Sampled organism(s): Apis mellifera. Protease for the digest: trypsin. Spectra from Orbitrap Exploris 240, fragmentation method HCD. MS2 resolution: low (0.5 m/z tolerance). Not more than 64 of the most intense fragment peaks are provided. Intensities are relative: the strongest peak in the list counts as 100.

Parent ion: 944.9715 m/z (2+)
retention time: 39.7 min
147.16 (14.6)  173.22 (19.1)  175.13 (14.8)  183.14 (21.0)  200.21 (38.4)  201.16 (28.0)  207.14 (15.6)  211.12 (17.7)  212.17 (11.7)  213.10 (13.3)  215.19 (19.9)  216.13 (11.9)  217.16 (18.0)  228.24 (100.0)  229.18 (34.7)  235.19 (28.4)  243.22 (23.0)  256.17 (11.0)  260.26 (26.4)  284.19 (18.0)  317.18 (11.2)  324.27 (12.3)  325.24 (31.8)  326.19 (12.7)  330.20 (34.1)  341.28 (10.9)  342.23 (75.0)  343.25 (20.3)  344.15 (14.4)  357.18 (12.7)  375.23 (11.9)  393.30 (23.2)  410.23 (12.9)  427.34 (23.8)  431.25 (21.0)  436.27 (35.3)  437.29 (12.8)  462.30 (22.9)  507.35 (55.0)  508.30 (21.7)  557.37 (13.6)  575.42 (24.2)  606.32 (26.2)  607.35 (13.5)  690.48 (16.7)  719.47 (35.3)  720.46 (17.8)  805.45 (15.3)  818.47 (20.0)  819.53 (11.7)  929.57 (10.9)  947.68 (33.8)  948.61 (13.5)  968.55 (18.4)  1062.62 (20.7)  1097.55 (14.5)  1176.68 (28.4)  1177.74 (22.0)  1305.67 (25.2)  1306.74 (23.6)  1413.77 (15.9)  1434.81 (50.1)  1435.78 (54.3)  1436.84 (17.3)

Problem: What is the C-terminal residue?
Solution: R, arginine.

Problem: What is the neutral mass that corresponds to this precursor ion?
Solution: Taking the proton mass 1.00728 off the m/z and then multiplying by 2 gives 1887.928 Da.

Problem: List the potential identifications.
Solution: LNNIEENDEVLVAGFGR
Estimated probability: 0.99

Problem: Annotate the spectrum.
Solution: 175.13 = y1, 200.21 = a2, 211.12 = b2-NH3, 215.19 = y2-NH3, 228.24 = b2, 324.27 = b3-H2O, 325.24 = b3-NH3, 342.23 = b3, 427.34 = a4, 436.27 = y4, 507.35 = y5, 508.30 = y5 iso1, 606.32 = y6, 607.35 = y6 iso1, 719.47 = y7, 720.46 = y7 iso1, 818.47 = y8, 819.53 = y8 iso1, 929.57 = y9-H2O, 947.68 = y9, 948.61 = y9 iso1, 1062.62 = y10, 1176.68 = y11, 1177.74 = y11 iso1, 1305.67 = y12, 1306.74 = y12 iso1, 1434.81 = y13, 1435.78 = b13-H2O, 1436.84 = b13-H2O iso1

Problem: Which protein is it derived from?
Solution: Small ribosomal subunit protein uS12 (552272, A0A7M7TG08), residues 91 to 107.

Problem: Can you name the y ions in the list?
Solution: y1, y4, y5, y6, y7, y8, y9, y10, y11, y12 and y13.